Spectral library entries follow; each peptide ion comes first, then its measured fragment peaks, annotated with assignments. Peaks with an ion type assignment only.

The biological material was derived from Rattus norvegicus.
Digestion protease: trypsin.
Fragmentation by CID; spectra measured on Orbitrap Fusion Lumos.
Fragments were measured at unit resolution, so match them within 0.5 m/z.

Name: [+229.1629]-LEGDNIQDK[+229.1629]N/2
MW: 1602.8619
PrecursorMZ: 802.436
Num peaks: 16
343.1 10 b1
473.3 32 y2-NH3
490.3 49 y2
587.4 12 y3-H2O
605.4 9 y3
644.3 57 b4
733.4 8 y4
736.4 35 b9^2+
793.2 30 prec-H2O^2+
871.4 11 b6
943.5 21 y6-NH3
960.6 43 y6
999.5 9 b7
1114.6 100 b8
1132.6 19 y8
1261.6 10 y9
ID confidence: almost certain

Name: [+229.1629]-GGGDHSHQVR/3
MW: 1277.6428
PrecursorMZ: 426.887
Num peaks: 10
175.2 2 y1
313.4 8 y5^2+
373.3 11 a3 or y6-H2O^2+
382.3 11 y6^2+
402.3 4 y3
420.9 100 prec-H2O^3+
516.2 13 b4
539.3 6 y4
626.3 4 y5
653.3 3 b5
ID confidence: almost certain

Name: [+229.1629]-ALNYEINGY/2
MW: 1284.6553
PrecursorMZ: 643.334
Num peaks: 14
239.1 3 y2
335.1 3 y3-H2O
336.1 5 y3-NH3
353.2 9 y3
449.2 16 y4-NH3
466.2 4 y4
528.3 4 b3
578.3 3 y5-NH3
634.4 100 prec-H2O^2+
691.5 5 b4
820.5 44 b5
933.5 31 b6
1047.6 10 b7
1104.6 5 b8
ID confidence: almost certain

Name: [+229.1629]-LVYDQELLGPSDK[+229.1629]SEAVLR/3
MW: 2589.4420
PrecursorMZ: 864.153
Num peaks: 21
442.3 21 b2
516.4 100 y7^2+
666.0 27 y10^2+
694.5 40 y11^2+
720.4 66 b4
751.1 34 y12^2+
807.8 45 y13^2+
848.5 28 b5
927.2 24 y15-H2O^2+
936.3 78 y15^2+
959.2 18 b13^2+
977.6 47 b6
978.6 20 b6 iso1
993.4 21 y16^2+ or b14-H2O^2+
1002.6 17 b14^2+
1075.3 37 y17^2+
1090.6 26 b7
1124.9 40 y18^2+
1203.7 17 b8
1208.5 23 b18^2+
1387.8 21 y11
ID confidence: almost certain

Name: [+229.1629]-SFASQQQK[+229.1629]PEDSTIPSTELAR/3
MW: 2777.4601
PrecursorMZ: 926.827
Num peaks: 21
682.4 41 b8^2+
773.4 28 y7
774.4 9 y7 iso1
795.6 13 b10^2+
853.2 100 b11^2+
938.0 6 b13-H2O^2+
946.9 10 b13^2+
994.8 17 b14-H2O^2+
1003.8 28 b14^2+
1006.5 9 b7
1074.6 52 y10
1075.6 20 y10 iso1
1122.9 10 y18^2+
1158.5 9 y19^2+
1189.7 7 y11
1190.6 5 y11 iso1
1210.8 6 b18^2+
1231.9 8 y20^2+
1302.6 8 b20^2+
1415.8 35 y13
1416.8 16 y13 iso1
ID confidence: almost certain